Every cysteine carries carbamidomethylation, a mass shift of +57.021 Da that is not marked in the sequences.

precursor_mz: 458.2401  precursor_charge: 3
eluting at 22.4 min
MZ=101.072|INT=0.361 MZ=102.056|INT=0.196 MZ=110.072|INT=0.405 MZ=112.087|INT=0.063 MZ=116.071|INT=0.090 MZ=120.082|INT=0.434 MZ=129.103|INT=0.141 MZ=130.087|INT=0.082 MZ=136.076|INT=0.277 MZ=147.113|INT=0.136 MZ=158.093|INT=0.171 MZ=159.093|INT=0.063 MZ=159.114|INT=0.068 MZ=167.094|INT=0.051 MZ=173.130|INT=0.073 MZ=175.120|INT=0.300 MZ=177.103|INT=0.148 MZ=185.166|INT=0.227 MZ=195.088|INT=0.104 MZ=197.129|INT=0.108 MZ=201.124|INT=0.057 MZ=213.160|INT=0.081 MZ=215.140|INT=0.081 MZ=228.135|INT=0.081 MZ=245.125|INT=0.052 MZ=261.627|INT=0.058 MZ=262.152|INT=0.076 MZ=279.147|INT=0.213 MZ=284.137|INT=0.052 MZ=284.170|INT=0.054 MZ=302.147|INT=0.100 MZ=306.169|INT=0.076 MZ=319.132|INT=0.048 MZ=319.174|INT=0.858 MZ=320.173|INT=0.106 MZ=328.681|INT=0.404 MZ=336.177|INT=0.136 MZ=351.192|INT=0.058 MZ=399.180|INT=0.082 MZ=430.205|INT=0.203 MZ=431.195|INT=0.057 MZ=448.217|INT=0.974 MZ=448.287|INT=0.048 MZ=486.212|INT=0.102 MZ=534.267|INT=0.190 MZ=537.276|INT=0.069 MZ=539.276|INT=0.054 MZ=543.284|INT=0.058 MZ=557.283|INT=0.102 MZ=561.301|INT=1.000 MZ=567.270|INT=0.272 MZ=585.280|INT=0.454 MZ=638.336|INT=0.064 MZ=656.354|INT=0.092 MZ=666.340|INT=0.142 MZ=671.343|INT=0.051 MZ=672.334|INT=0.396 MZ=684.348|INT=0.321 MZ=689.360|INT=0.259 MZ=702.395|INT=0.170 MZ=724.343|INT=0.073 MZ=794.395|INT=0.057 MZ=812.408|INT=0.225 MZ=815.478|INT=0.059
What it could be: {"GFGHSVVQLEGSR": "very strong"}
Calculated monoisotopic mass: 1371.6895 Da
Mass error: +6.5 ppm
Bonds covered: 9 of 12
Taxon: Equus caballus
Peak assignments: 175.12 y1 | 262.15 y2 | 319.17 y3 | 448.22 y4 | 561.30 y5 | 689.36 y6 | 399.18 b4 | 486.21 b5 | 585.28 b6 | 684.35 b7 | 812.41 b8 | 158.09 y1-17 | 245.13 y2-17 | 302.15 y3-17 | 430.21 y4-18 | 431.20 y4-17 | 671.34 y6-18 | 672.33 y6-17 | 336.18 y6-18^2+ | 567.27 b6-18 | 284.14 b6-18^2+ | 666.34 b7-18 | 794.40 b8-18 | 177.10 a2 | 557.28 a6 | 656.35 a7 | 167.09 int. GH-28 | 195.09 int. GH | 228.14 int. VQ | 101.07 imm. Q | 102.06 imm. E | 110.07 imm. H | 112.09 imm. R-17 | 120.08 imm. F

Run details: Species sampled: Equus caballus. Recorded for this sample: material: airway mucus from bronchoalveolar lavage fluid; extract: Alcian Blue precipitated mucus pellet, FASP tryptic digest. Enzymatic digestion was performed using trypsin. Peptides were fragmented with HCD and the spectra were recorded on Q Exactive HF.